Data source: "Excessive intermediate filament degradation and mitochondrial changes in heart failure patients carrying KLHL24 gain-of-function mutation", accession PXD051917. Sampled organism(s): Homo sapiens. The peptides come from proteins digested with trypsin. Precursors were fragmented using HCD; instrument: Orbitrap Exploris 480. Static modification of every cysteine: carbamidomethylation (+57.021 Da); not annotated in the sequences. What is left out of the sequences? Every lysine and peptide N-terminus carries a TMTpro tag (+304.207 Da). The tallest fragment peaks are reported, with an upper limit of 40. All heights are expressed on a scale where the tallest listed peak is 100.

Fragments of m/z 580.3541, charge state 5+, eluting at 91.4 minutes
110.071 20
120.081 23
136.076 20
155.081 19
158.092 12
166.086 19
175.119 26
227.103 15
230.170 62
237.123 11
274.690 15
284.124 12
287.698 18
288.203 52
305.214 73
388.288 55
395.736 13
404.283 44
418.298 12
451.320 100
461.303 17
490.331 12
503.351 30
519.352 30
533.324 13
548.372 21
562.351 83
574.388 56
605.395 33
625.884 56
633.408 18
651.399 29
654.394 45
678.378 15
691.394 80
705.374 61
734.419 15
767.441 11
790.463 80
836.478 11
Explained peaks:
451.320 → y1
548.372 → y2
274.690 → y2^2
605.395 → y3
519.352 → y4^2
633.408 → y6^2
404.283 → b1
533.324 → b2
705.374 → b4
625.884 → b6^2
654.394 → b7^2
767.441 → b9^2
562.351 → a3
284.124 → internal GPE
305.214 → cleaved tag
First choice: VEGDLKGPEVDIKGPK
Certainty: 0.50
Lower-ranked matches: VEGDLKGPEVDLKGPK, probability 0.50